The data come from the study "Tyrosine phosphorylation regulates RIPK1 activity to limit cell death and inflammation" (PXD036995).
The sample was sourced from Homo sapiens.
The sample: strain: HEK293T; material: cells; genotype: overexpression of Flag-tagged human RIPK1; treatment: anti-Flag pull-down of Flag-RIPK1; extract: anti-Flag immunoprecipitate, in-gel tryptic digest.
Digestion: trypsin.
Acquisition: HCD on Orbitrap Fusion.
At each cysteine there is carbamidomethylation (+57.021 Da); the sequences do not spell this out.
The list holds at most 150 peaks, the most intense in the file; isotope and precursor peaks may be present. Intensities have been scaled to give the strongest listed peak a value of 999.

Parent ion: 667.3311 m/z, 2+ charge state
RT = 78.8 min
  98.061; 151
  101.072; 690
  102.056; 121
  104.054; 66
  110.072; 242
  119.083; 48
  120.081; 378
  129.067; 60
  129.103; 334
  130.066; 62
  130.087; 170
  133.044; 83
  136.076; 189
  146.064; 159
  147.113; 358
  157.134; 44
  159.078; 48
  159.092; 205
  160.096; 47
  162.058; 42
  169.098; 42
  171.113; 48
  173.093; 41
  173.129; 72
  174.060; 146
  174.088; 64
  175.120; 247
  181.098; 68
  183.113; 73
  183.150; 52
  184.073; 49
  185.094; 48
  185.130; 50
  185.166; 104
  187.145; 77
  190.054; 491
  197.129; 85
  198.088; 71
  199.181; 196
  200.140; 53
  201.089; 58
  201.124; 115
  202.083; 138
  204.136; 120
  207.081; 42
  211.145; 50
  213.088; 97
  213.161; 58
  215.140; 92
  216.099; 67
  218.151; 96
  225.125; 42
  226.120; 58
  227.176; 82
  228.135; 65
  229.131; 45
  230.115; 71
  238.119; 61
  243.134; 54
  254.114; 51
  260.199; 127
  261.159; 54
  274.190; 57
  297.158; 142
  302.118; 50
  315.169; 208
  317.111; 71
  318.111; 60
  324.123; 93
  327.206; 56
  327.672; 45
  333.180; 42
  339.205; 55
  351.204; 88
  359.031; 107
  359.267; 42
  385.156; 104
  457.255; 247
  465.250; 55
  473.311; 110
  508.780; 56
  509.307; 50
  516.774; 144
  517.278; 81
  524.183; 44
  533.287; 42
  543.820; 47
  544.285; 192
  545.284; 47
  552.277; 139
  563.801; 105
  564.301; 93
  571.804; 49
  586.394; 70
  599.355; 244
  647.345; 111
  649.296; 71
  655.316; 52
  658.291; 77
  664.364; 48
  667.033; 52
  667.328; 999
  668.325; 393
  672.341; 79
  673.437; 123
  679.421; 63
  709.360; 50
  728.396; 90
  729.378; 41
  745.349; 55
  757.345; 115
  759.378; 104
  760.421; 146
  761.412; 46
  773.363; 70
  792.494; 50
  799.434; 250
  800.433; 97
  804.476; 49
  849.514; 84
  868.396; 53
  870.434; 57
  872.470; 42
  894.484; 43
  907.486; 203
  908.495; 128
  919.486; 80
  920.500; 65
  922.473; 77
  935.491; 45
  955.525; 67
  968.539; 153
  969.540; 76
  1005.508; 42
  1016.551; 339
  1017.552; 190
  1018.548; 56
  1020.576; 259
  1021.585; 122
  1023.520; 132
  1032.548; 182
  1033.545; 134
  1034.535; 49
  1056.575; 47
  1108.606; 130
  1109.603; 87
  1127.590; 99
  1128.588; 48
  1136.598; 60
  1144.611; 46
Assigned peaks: 147.113 y1 | 260.199 y2 | 359.267 y3 | 473.311 y4 | 586.394 y5 | 673.437 y6 | 804.476 y7 | 919.486 y8 | 1016.551 y9 | 508.780 y9 2+ | 1144.611 y10 | 190.054 b1 | 129.103 y1-H2O | 130.087 y1-NH3 | 1127.590 y10-NH3 | 563.801 y10-H2O 2+ | 254.114 b2-CH4SO | 162.058 a1 | 667.328 p 2+ | 101.072 immonium Q | 104.054 immonium M | 564.301 y10-H2O 2+ iso1 | 1017.552 y9 iso1 | 1018.548 y9 iso2 | 1128.588 y10-NH3 iso1
Potential peptides:
  [Acetyl]-M[Oxidation]QPDMSLNVIK (confidence 80%)
  [Acetyl]-MQPDM[Oxidation]SLNVIK (confidence 20%)
Protein's organism: Homo sapiens